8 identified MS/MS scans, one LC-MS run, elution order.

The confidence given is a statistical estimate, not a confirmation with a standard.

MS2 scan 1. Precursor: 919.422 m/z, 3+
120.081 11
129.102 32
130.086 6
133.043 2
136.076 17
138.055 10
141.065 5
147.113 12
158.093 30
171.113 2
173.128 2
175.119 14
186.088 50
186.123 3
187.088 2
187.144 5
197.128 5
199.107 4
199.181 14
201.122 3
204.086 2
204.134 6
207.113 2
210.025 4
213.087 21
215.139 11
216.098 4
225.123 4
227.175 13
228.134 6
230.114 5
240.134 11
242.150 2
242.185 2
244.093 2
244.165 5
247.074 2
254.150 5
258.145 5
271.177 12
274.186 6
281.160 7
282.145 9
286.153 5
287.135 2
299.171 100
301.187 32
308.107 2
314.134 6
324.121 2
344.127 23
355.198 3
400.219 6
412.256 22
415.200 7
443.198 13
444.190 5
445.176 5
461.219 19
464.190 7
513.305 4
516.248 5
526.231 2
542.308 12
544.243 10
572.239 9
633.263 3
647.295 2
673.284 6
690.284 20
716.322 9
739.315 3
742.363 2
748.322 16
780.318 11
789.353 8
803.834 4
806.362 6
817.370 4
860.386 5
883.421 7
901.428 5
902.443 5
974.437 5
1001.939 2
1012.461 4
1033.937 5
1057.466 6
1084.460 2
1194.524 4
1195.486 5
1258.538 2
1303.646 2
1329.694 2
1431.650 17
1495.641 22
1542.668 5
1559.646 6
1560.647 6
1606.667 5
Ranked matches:
* NAIIITPDMVEPGM[+15.9949]HM[+15.9949]NAVGGDC[+57.0215]PGK (98%)
Fragment ions:
- 147.113: y1
- 204.134: y2
- 301.187: y3
- 461.219: y4
- 633.263: y6
- 690.284: y7
- 789.353: y8
- 860.386: y9
- 974.437: y10
- 1258.538: y12
- 1559.646: y15
- 780.318: y15 2+
- 186.088: b2
- 299.171: b3
- 412.256: b4
- 129.102: y1-H2O
- 130.086: y1-NH3
- 186.123: y2-H2O
- 444.190: y4-NH3
- 1057.466: y11-CH4SO
- 1495.641: y15-CH4SO
- 748.322: y15-CH4SO 2+
- 281.160: b3-H2O
- 282.145: b3-NH3
- 158.093: a2
- 271.177: a3
- 171.113: int. AV
- 187.144: int. IT-CO
- 197.128: int. IT-H2O
- 199.107: int. TP
- 199.181: int. II-CO
- 213.087: int. PD
- 215.139: int. IT
- 227.175: int. II
- 228.134: int. AVG
- 247.074: int. DM
- 314.134: int. TPD
- 344.127: int. PDM
- 443.198: int. PDMV
- 445.176: int. TPDM
- 572.239: int. PDMVE
- 133.043: imm(C(cam))
- 187.088: b2 M+1
- 1560.647: y15 M+1

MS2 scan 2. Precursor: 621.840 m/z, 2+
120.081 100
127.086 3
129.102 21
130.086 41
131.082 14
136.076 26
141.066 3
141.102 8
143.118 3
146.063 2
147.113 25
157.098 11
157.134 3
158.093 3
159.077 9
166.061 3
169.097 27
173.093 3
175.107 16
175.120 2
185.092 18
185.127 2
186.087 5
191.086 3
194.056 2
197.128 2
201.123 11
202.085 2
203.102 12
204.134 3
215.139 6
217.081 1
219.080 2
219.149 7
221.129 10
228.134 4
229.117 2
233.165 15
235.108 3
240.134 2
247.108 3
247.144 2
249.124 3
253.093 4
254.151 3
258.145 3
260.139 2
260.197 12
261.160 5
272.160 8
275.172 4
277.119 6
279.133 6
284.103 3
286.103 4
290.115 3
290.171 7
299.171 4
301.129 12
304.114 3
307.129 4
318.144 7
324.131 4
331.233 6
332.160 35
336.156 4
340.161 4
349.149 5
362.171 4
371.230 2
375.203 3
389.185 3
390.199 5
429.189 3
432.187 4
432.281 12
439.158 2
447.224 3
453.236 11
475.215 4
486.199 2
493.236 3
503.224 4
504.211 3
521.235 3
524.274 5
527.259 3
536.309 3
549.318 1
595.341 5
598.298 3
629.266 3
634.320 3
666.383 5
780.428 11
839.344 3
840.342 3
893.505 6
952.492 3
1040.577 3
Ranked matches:
* TTFLNAYTAIK (99%)
Fragment ions:
- 147.113: y1
- 260.197: y2
- 331.233: y3
- 432.281: y4
- 595.341: y5
- 666.383: y6
- 780.428: y7
- 893.505: y8
- 1040.577: y9
- 203.102: b2
- 129.102: y1-H2O
- 130.086: y1-NH3
- 185.092: b2-H2O
- 332.160: b3-H2O
- 175.107: a2
- 157.134: int. AI-CO
- 158.093: int. NA-CO
- 173.093: int. TA
- 185.127: int. AI
- 186.087: int. NA
- 221.129: int. TF-CO
- 228.134: int. LN
- 233.165: int. FL-CO
- 235.108: int. AY
- 249.124: int. TF
- 261.160: int. FL
- 299.171: int. LNA
- 318.144: int. AYT-H2O
- 336.156: int. AYT
- 349.149: int. NAY
- 375.203: int. FLN
- 120.081: imm(F)
- 136.076: imm(Y)

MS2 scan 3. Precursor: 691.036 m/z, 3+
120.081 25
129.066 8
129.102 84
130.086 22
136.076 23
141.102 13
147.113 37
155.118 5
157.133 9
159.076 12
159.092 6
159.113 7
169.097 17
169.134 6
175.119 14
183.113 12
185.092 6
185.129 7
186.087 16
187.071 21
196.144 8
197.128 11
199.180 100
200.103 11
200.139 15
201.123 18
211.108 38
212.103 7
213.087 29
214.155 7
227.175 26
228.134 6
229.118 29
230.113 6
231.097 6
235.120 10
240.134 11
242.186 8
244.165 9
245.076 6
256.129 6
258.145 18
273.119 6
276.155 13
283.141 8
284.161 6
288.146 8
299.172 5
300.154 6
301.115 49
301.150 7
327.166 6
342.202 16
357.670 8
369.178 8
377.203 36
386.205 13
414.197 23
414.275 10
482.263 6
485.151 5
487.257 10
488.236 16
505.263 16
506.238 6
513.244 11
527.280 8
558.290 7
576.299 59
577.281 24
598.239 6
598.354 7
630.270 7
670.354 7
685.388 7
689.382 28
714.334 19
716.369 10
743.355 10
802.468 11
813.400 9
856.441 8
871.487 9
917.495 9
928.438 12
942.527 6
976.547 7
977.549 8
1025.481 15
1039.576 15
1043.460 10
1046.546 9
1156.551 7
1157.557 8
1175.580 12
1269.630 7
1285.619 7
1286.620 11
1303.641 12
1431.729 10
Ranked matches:
* ILDANIKQEEDLIAQTEK (99%)
Fragment ions:
- 147.113: y1
- 276.155: y2
- 377.203: y3
- 505.263: y4
- 576.299: y5
- 689.382: y6
- 802.468: y7
- 917.495: y8
- 1046.546: y9
- 1175.580: y10
- 1303.641: y11
- 1431.729: y12
- 716.369: y12 2+
- 227.175: b2
- 342.202: b3
- 527.280: b5
- 1269.630: b11
- 129.102: y1-H2O
- 130.086: y1-NH3
- 258.145: y2-H2O
- 488.236: y4-NH3
- 558.290: y5-H2O
- 1285.619: y11-H2O
- 1286.620: y11-NH3
- 856.441: y15-H2O 2+
- 199.180: a2
- 283.141: int. AQT-H2O
- 299.172: int. ANI
- 300.154: int. LDA
- 301.115: int. DAN
- 301.150: int. AQT
- 386.205: int. KQE
- 414.197: int. LDAN

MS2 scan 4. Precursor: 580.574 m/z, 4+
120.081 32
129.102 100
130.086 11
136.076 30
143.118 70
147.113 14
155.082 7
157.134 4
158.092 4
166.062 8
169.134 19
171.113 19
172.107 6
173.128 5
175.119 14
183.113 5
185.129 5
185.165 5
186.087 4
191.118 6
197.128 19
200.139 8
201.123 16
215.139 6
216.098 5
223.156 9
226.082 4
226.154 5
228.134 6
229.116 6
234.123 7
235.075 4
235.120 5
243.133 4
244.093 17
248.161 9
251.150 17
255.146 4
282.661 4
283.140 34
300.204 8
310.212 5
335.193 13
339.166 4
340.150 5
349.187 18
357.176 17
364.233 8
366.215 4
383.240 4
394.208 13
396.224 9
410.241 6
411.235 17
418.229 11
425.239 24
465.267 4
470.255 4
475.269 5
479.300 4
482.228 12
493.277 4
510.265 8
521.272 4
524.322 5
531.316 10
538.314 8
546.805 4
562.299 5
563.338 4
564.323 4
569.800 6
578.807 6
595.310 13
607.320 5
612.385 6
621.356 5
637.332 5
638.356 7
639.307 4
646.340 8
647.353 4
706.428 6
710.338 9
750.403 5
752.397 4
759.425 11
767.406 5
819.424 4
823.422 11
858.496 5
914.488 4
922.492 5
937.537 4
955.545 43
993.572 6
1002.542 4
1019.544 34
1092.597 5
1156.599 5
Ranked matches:
* AVKPGQLNEILHPVIDIM[+15.9949]STK (99%)
Fragment ions:
- 147.113: y1
- 248.161: y2
- 335.193: y3
- 482.228: y4
- 595.310: y5
- 710.338: y6
- 823.422: y7
- 922.492: y8
- 1019.544: y9
- 1156.599: y10
- 578.807: y10 2+
- 171.113: b2
- 129.102: y1-H2O
- 130.086: y1-NH3
- 418.229: y4-CH4SO
- 531.316: y5-CH4SO
- 646.340: y6-CH4SO
- 759.425: y7-CH4SO
- 858.496: y8-CH4SO
- 955.545: y9-CH4SO
- 1092.597: y10-CH4SO
- 546.805: y10-CH4SO 2+
- 569.800: y10-H2O 2+
- 282.661: b6-NH3 2+
- 396.224: b8-NH3 2+
- 143.118: a2
- 283.140: int. PGQ
- 310.212: int. PVI
- 339.166: int. LNE-H2O
- 357.176: int. LNE
- 364.233: int. ILH
- 411.235: int. KPGQ
- 425.239: int. PVID
- 493.277: int. EILH
- 510.265: int. PGQLN
- 639.307: int. PGQLNE

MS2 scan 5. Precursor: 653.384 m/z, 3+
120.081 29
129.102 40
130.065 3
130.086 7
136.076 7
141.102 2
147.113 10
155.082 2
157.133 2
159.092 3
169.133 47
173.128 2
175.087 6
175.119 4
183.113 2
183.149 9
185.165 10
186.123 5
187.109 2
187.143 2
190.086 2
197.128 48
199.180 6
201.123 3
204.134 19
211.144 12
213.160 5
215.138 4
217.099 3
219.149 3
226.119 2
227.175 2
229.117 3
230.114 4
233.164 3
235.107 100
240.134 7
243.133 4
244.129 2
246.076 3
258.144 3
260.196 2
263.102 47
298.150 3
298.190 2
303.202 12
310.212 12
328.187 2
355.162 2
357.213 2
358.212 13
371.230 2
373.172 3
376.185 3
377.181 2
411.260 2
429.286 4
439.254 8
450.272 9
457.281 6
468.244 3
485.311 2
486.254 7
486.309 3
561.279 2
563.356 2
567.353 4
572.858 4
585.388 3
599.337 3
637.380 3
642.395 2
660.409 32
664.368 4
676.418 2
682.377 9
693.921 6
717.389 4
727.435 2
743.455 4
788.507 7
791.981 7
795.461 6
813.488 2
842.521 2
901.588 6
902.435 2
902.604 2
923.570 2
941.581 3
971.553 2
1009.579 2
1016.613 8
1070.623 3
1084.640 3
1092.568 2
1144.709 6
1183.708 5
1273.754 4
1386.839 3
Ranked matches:
* DFIPVIEKDIKPLFVGK (99%)
Fragment ions:
- 147.113: y1
- 204.134: y2
- 303.202: y3
- 450.272: y4
- 563.356: y5
- 660.409: y6
- 788.507: y7
- 901.588: y8
- 1016.613: y9
- 1144.709: y10
- 572.858: y10 2+
- 1273.754: y11
- 637.380: y11 2+
- 1386.839: y12
- 693.921: y12 2+
- 743.455: y13 2+
- 791.981: y14 2+
- 263.102: b2
- 376.185: b3
- 129.102: y1-H2O
- 130.086: y1-NH3
- 186.123: y2-H2O
- 187.109: y2-NH3
- 235.107: a2
- 169.133: int. PV-CO
- 183.149: int. IP-CO
- 185.165: int. VI-CO
- 197.128: int. PV
- 201.123: int. DI-CO
- 211.144: int. IP
- 213.160: int. VI
- 215.138: int. IE-CO
- 229.117: int. DI
- 240.134: int. EK-H2O
- 243.133: int. IE
- 244.129: int. KD
- 258.144: int. EK
- 310.212: int. IPV
- 355.162: int. EKD-H2O
- 357.213: int. KDI
- 358.212: int. FIP
- 371.230: int. IEK
- 373.172: int. EKD
- 439.254: int. PVIE
- 457.281: int. FIPV
- 485.311: int. KDIK
- 486.254: int. IEKD
- 486.309: int. KPLF
- 567.353: int. PVIEK
- 682.377: int. PVIEKD
- 120.081: imm(F)

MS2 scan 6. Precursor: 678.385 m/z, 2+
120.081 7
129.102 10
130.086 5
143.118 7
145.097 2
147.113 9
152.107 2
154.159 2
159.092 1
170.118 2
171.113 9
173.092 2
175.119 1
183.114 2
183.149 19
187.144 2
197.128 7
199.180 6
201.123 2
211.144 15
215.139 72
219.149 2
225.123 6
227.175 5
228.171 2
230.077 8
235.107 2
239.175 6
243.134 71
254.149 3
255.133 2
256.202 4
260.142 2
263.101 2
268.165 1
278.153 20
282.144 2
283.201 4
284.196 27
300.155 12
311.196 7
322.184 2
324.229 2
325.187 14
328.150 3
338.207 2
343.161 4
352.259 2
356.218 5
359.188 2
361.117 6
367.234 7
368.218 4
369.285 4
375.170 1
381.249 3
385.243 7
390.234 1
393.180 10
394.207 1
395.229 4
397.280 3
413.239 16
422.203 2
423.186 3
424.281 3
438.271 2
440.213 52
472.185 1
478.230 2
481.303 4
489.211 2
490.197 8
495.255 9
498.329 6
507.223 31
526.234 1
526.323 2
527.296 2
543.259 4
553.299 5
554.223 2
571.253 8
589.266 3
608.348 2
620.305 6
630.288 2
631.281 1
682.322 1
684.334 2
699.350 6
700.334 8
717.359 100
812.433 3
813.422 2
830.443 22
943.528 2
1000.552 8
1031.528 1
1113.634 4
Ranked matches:
* LELGIIPINDMK (99%)
Fragment ions:
- 147.113: y1
- 278.153: y2
- 393.180: y3
- 507.223: y4
- 620.305: y5
- 717.359: y6
- 830.443: y7
- 943.528: y8
- 1000.552: y9
- 1113.634: y10
- 243.134: b2
- 356.218: b3
- 413.239: b4
- 526.323: b5
- 129.102: y1-H2O
- 130.086: y1-NH3
- 260.142: y2-H2O
- 375.170: y3-H2O
- 489.211: y4-H2O
- 490.197: y4-NH3
- 699.350: y6-H2O
- 700.334: y6-NH3
- 812.433: y7-H2O
- 813.422: y7-NH3
- 225.123: b2-H2O
- 338.207: b3-H2O
- 395.229: b4-H2O
- 215.139: a2
- 385.243: a4
- 498.329: a5
- 143.118: int. LG-CO
- 171.113: int. LG
- 183.149: int. IP-CO
- 199.180: int. II-CO
- 211.144: int. IP
- 227.175: int. II
- 230.077: int. ND
- 282.144: int. ELG-H2O
- 284.196: int. LGI
- 300.155: int. ELG
- 324.229: int. IIP
- 325.187: int. PIN
- 343.161: int. IND
- 361.117: int. NDM
- 381.249: int. GIIP
- 397.280: int. LGII
- 438.271: int. IPIN
- 440.213: int. PIND
- 571.253: int. PINDM

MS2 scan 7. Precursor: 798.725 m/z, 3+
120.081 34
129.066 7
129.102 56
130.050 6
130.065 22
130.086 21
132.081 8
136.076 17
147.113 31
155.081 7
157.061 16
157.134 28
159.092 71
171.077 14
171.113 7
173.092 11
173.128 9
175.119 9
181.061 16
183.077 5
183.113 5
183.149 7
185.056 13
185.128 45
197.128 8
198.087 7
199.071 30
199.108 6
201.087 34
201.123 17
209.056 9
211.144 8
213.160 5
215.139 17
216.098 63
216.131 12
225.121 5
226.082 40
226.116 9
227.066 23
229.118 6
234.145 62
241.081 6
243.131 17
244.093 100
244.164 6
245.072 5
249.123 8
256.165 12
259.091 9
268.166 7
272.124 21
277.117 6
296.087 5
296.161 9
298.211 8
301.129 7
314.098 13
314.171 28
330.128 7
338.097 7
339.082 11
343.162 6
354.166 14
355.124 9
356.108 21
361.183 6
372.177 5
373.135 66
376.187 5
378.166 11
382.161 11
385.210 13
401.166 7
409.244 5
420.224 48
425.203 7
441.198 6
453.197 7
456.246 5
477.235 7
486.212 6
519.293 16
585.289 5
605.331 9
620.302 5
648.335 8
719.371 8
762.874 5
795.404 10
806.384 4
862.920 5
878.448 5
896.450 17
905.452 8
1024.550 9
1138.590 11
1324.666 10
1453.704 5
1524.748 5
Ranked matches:
* NEELALAEAEWNKTFEVWSK (99%)
Fragment ions:
- 147.113: y1
- 234.145: y2
- 420.224: y3
- 519.293: y4
- 648.335: y5
- 795.404: y6
- 896.450: y7
- 1024.550: y8
- 1138.590: y9
- 1324.666: y10
- 1453.704: y11
- 1524.748: y12
- 762.874: y12 2+
- 862.920: y14 2+
- 244.093: b2
- 373.135: b3
- 129.102: y1-H2O
- 130.086: y1-NH3
- 216.131: y2-H2O
- 878.448: y7-H2O
- 226.082: b2-H2O
- 227.066: b2-NH3
- 355.124: b3-H2O
- 356.108: b3-NH3
- 216.098: a2
- 157.134: int. LA-CO
- 173.092: int. AE-CO
- 183.077: int. AE-H2O
- 185.128: int. LA
- 201.087: int. AE
- 201.123: int. EV-CO
- 215.139: int. EL-CO
- 225.121: int. EL-H2O
- 229.118: int. EV
- 241.081: int. EE-H2O
- 243.131: int. EL
- 249.123: int. TF
- 256.165: int. ALA
- 259.091: int. EE
- 272.124: int. AEA
- 277.117: int. FE
- 296.161: int. ELA-H2O
- 298.211: int. LAL
- 301.129: int. WN
- 314.171: int. ELA
- 330.128: int. EAE
- 354.166: int. EEL-H2O
- 372.177: int. EEL
- 376.187: int. FEV
- 378.166: int. TFE
- 385.210: int. ALAE
- 401.166: int. AEAE
- 477.235: int. TFEV
- 120.081: imm(F)
- 159.092: imm(W)

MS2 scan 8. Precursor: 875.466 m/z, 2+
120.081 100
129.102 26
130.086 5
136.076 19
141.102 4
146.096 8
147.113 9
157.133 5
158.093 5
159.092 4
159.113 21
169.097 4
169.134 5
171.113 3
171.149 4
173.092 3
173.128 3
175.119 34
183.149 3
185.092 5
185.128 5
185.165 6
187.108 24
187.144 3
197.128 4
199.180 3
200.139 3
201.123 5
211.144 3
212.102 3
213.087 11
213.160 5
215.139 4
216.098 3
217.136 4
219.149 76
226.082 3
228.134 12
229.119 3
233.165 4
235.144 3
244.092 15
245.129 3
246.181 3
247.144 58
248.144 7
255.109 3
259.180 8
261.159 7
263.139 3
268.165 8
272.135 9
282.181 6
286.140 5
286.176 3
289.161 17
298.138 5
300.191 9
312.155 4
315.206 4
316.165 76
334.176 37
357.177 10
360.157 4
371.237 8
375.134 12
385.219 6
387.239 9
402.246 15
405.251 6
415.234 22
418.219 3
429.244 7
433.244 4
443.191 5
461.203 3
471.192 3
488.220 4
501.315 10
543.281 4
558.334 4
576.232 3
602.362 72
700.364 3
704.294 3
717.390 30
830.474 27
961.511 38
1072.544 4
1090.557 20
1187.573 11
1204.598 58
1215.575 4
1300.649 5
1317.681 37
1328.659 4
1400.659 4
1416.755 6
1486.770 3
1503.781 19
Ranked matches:
* FVSVINEMIDTVINR (99%)
Fragment ions:
- 175.119: y1
- 289.161: y2
- 402.246: y3
- 501.315: y4
- 602.362: y5
- 717.390: y6
- 830.474: y7
- 961.511: y8
- 1090.557: y9
- 1204.598: y10
- 1317.681: y11
- 1416.755: y12
- 1503.781: y13
- 247.144: b2
- 334.176: b3
- 433.244: b4
- 158.093: y1-NH3
- 272.135: y2-NH3
- 385.219: y3-NH3
- 700.364: y6-NH3
- 1072.544: y9-H2O
- 1187.573: y10-NH3
- 1300.649: y11-NH3
- 316.165: b3-H2O
- 415.234: b4-H2O
- 219.149: a2
- 405.251: a4
- 159.113: int. VS-CO
- 169.097: int. VS-H2O
- 173.128: int. TV-CO
- 185.165: int. VI-CO
- 187.108: int. VS
- 200.139: int. IN-CO
- 201.123: int. TV
- 213.160: int. VI
- 216.098: int. NE-CO
- 217.136: int. MI-CO
- 226.082: int. NE-H2O
- 228.134: int. IN
- 229.119: int. ID
- 244.092: int. NE
- 245.129: int. MI
- 268.165: int. VSV-H2O
- 282.181: int. SVI-H2O
- 286.176: int. VSV
- 300.191: int. SVI
- 357.177: int. INE
- 360.157: int. MID
- 375.134: int. NEM
- 461.203: int. MIDT
- 488.220: int. INEM
- 120.081: imm(F)

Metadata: Source organism: Treponema denticola ATCC 35405. Conditions of this sample: strain: ATCC 35405. Digest: trypsin. What were the spectra measured on? Q Exactive.